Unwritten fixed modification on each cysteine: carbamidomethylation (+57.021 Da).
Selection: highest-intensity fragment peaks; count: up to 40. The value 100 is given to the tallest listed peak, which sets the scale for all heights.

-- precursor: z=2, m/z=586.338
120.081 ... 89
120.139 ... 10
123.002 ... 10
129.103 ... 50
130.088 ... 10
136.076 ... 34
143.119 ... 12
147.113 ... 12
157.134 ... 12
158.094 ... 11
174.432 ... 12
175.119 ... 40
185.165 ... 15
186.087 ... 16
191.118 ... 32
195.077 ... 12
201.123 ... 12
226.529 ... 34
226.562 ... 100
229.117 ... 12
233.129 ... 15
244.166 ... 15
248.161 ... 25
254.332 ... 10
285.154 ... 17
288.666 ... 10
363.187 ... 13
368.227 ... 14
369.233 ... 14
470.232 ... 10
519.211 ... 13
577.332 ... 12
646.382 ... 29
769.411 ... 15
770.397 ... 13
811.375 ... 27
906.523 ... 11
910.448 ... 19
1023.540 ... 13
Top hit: QGVIQGLIDTK (almost certain)
Mods: none; Elemental formula: C51H90N14O17; Share of listed intensity explained: 23%; Cleavages seen: 6 of 10; Stretches of unproven order: Q1-G2, I4-Q5, G6-I8
Annotation: 129.103: y1-H2O | 130.088: y1-NH3 | 147.113: y1 | 158.094: a2 | 186.087: b2 | 248.161: y2 | 285.154: b3 | 363.187: y3 | 577.332: precursor-H2O 2+ | 646.382: y6

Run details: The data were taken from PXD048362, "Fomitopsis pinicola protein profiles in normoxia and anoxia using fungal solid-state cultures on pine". The origin of the sample is Fomitopsis pinicola. Protein cleavage by trypsin. Spectra were acquired on Orbitrap Exploris 480.